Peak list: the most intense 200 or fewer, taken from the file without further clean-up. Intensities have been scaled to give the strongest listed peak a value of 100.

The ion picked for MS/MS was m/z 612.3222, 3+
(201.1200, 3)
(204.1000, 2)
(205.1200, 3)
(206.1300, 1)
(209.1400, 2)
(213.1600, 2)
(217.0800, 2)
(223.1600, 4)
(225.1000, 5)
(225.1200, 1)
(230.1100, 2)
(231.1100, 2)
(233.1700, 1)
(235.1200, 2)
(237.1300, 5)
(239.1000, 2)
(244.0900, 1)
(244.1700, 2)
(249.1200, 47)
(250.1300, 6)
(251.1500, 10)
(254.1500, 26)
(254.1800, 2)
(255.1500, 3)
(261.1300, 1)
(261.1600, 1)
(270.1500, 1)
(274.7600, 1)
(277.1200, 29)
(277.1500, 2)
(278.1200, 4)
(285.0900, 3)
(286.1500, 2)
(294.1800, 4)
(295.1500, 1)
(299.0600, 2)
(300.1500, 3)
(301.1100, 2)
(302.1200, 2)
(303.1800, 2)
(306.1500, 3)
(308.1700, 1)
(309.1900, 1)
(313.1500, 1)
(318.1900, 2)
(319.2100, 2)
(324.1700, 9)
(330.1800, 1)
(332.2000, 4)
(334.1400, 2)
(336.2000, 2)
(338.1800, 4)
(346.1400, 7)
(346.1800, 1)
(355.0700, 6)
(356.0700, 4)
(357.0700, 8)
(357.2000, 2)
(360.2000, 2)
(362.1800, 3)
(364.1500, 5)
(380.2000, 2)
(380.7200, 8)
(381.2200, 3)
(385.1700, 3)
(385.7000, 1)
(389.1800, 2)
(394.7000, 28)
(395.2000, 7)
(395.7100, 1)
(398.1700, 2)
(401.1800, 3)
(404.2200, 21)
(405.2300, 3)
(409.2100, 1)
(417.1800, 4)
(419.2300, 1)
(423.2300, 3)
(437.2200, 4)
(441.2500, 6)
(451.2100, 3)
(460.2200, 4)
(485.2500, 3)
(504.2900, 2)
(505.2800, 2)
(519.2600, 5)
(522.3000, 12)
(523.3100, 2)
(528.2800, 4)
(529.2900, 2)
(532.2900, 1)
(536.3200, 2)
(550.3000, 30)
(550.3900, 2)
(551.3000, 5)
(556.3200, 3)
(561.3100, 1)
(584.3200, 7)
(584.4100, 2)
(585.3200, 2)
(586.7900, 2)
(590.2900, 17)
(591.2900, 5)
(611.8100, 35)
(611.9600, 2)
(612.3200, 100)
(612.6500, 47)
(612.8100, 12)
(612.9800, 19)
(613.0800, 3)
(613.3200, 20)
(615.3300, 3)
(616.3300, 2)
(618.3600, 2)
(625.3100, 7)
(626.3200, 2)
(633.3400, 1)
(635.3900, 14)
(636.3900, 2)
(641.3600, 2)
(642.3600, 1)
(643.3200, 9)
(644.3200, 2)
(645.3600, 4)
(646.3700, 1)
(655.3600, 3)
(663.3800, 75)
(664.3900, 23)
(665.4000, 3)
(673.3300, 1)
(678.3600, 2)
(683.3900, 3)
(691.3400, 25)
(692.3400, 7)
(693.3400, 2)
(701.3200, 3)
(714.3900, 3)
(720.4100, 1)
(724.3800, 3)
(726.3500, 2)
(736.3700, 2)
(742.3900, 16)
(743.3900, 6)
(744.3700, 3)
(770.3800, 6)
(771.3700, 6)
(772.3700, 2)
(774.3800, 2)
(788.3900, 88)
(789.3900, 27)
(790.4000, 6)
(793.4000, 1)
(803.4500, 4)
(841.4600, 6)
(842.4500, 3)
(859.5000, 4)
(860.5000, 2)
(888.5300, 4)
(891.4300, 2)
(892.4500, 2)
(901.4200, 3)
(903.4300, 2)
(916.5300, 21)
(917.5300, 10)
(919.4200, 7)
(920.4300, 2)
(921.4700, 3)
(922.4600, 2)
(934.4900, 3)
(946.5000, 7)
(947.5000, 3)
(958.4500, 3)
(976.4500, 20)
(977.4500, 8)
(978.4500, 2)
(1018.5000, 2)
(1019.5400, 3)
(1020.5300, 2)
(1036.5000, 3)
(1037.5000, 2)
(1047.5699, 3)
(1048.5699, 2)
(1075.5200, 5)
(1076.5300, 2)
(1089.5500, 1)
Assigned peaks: 612.32 = prec^3 | 788.39 = y7 | 663.38 = b6 | 612.65 = prec^3 isotope | 550.30 = b5 | 394.70 = y7^2 | 789.39 = y7 isotope | 254.15 = internal PVG | 691.34 = y6 | 404.22 = y3 | 916.53 = b9 | 976.45 = y9 | 613.32 = prec^3 3rd isotope | 612.98 = prec^3 2nd isotope | 590.29 = y5 | 635.39 = a6 | 522.30 = a5 | 917.53 = b9 isotope | 251.15 = b2 | 643.32 = y12^2 | 977.45 = y9 isotope | 380.72 = b7^2 | 692.34 = y6 isotope | 395.20 = y7^2 isotope | 919.42 = y8 | 790.40 = y7 2nd isotope | 771.37 = y7-17 | 770.38 = y7-18 | 551.30 = b5 isotope | 1075.52 = y10 | 519.26 = y4 | 591.29 = y5 isotope | 888.53 = a9 | 437.22 = b4 | 223.16 = a2 | 645.36 = b6-18 | 859.50 = b8 | 332.20 = b6^2 | 460.22 = y8^2 | 381.22 = b7^2 isotope | 1047.57 = b10 | 362.18 = b3-18 | 385.17 = internal PTAD | 958.45 = y9-18 | 451.21 = y8-18^2 | 901.42 = y8-18 | 286.15 = y2-17 | 772.37 = y7-17 isotope | 978.45 = y9 2nd isotope | 920.43 = y8 isotope | 636.39 = a6 isotope | 303.18 = y2 | 860.50 = b8 isotope | 1048.57 = b10 isotope | 380.20 = b3 | 693.34 = y6 2nd isotope | 1076.53 = y10 isotope | 217.08 = internal DT | 586.79 = y11^2 | 532.29 = b5-18 | 673.33 = y6-18 | 385.70 = y7-18^2
Best match: HLEGLLPVGMPTADTQR
Confidence: 99%
Mods: none
Monoisotopic mass: 1833.9407 Da
Mass error: +2.2 ppm
Explained intensity: 62%
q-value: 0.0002
Protein match: Sodium-coupled neutral amino acid transporter 3 (Slc38a3, Q9JHZ9)
Species: Rattus norvegicus
Neutral mass: 1833.945 Da
Order not fixed by the main ion series: H1-L2, Q16-R17

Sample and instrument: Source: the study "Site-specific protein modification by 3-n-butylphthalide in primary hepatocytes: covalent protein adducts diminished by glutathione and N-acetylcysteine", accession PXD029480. Material from Rattus norvegicus was analysed. The proteins had been digested by trypsin. Measurements were performed with Q Exactive HF-X as the instrument.